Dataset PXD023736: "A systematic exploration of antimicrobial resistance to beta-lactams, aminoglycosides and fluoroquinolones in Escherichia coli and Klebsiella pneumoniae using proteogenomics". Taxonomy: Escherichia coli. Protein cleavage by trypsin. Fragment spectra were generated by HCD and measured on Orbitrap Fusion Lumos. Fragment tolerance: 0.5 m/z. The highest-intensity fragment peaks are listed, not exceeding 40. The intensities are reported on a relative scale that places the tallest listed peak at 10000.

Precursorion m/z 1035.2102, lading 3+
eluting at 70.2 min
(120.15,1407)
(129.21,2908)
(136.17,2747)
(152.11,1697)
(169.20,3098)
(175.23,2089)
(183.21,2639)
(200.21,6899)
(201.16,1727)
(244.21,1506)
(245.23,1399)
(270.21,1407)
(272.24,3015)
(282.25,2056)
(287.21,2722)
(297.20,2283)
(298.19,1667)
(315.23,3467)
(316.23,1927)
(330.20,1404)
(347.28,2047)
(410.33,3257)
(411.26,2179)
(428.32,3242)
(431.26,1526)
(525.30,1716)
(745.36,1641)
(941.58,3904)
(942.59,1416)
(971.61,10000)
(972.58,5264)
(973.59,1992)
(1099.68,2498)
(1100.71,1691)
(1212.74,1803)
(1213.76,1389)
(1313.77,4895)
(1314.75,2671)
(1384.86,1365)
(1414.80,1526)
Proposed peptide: AQFPALQDAGVYLDSAATALKPEAVVEATR as its M+1 isotope (highly likely)
Modifications: none
Molecular formula: C138H220N36O45
Calculated monoisotopic mass: 3101.6033 Da
Explained intensity: 43%
Backbone bonds with an ion: 6 of 29
Measured neutral mass: 3102.609 Da (M+1 peak)
Peak identities:
(120.15,1407) = F immonium
(129.21,2908) = unassigned
(136.17,2747) = Y immonium
(152.11,1697) = unassigned
(169.20,3098) = unassigned
(175.23,2089) = y(1)
(183.21,2639) = b(2)-NH3
(200.21,6899) = b(2)
(201.16,1727) = unassigned
(244.21,1506) = unassigned
(245.23,1399) = unassigned
(270.21,1407) = unassigned
(272.24,3015) = unassigned
(282.25,2056) = unassigned
(287.21,2722) = unassigned
(297.20,2283) = unassigned
(298.19,1667) = unassigned
(315.23,3467) = unassigned
(316.23,1927) = unassigned
(330.20,1404) = b(3)-NH3 or y(3)-NH3
(347.28,2047) = y(3) or b(3)
(410.33,3257) = unassigned
(411.26,2179) = unassigned
(428.32,3242) = unassigned
(431.26,1526) = unassigned
(525.30,1716) = unassigned
(745.36,1641) = y(7) or b(14)++
(941.58,3904) = unassigned
(942.59,1416) = unassigned
(971.61,10000) = y(9)
(972.58,5264) = y(9) M+1
(973.59,1992) = unassigned
(1099.68,2498) = y(10)
(1100.71,1691) = y(10) M+1
(1212.74,1803) = y(11)
(1213.76,1389) = y(11) M+1
(1313.77,4895) = unassigned
(1314.75,2671) = unassigned
(1384.86,1365) = y(13)
(1414.80,1526) = unassigned